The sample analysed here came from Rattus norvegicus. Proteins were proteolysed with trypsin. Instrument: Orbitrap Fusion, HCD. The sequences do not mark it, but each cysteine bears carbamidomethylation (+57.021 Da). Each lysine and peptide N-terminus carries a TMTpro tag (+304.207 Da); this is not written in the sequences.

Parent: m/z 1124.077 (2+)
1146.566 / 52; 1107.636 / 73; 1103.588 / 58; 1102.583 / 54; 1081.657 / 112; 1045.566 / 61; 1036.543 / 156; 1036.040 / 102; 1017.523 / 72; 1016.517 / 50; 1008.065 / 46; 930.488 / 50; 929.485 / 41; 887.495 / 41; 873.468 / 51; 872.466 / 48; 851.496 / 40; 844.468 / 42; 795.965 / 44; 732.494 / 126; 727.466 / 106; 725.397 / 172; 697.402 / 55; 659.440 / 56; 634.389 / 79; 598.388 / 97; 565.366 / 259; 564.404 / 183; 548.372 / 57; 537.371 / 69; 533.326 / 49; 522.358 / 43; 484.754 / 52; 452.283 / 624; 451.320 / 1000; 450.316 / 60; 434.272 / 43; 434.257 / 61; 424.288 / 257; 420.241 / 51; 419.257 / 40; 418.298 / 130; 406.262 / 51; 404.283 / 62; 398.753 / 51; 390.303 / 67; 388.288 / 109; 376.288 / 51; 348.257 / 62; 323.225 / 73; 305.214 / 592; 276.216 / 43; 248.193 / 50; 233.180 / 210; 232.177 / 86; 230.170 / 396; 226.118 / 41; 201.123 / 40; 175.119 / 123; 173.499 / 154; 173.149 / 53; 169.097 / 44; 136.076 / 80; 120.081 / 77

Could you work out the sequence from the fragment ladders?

The precursor at m/z 1124.077, charge 2+, has a neutral mass of 2246.139 Da.

y ions in order from the C-terminus, measured from water plus a proton (19.018):
y1 451.320: +432.302 = K(+304.21)
y2 564.404: +113.084 = L/I
y3 727.466: +163.062 = Y
y4 887.495: +160.029 = C(+57.02)
y6 1045.566: +158.071 = a gap that may be A + S, or G + T (this step gives no order)
y7 1102.583: +57.017 = G
Between the last y ion and the whole peptide (MH+): 1144.56 = unidentified residues

The b series is read from the N-terminus and starts from a proton (1.007):
b1 452.283: +451.276 = F with the terminal +304.21
b2 565.366: +113.083 = L/I
b3 725.397: +160.031 = C(+57.02)
b4 872.466: +147.069 = F
b5 929.485: +57.019 = G
b6 1016.517: +87.032 = S

Across the two ladders, b 1016.517 to the complement of y 1102.583: 129.05 = E

Reading, N- to C-terminus: FLCFGSEG<158.071>CYLK (unresolved stretches are given as masses). Any L could be I.

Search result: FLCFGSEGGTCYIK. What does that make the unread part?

GT accounts for the 158.071 gap (calc. 158.069).
Whole peptide: calculated 2246.136 Da, measured 2246.139.

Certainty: secure, 99%
Annotated peaks:
ion	m/z
y1	451.320
y2	564.404
y3	727.466
y4	887.495
y6	1045.566
y7	1102.583
b1	452.283
b2	565.366
b3	725.397
b4	872.466
b5	929.485
b6	1016.517
a1	424.288
a2	537.371
a3	697.402
a4	844.468
immonium F	120.081
immonium Y	136.076
cleaved tag	305.214
b4 M+1	873.468
y7 M+1	1103.588